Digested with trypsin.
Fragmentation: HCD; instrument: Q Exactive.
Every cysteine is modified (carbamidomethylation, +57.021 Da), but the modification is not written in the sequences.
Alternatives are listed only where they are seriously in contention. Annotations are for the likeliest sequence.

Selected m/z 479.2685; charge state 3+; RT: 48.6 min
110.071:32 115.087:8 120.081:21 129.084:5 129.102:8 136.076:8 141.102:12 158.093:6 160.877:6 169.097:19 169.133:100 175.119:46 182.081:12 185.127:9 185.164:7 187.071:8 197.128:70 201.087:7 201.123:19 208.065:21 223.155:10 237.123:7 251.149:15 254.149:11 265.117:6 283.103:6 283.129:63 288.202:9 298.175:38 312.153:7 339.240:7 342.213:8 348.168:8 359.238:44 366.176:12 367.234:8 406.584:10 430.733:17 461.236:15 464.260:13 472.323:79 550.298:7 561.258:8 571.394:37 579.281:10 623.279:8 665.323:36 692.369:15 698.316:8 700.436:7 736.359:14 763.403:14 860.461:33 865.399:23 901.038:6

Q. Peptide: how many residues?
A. Its length is 13 residues.

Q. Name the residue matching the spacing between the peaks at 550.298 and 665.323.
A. The gap comes to 115.025. The residue that fits is aspartate (D), residue mass 115.027.

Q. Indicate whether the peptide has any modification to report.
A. No, there is none to report.

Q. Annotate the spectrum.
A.
- imm H, 110.071
- y1-NH3, 158.093
- y1, 175.119
- a2, 223.155
- b2, 251.149
- y2, 288.202
- y3-NH3, 342.213
- b3-H2O, 348.168
- y3, 359.238
- b3, 366.176
- y4, 472.323
- b5, 550.298
- y5, 571.394
- b6, 665.323
- y6, 700.436
- b7, 736.359
- b8, 865.399

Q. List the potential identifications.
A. HIDLADAEVLALR (prob. 0.99)

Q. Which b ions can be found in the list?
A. b2, b3, b5, b6, b7 and b8.

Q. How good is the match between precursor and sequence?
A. theoretical_mz=479.2683; error=+0.4 ppm.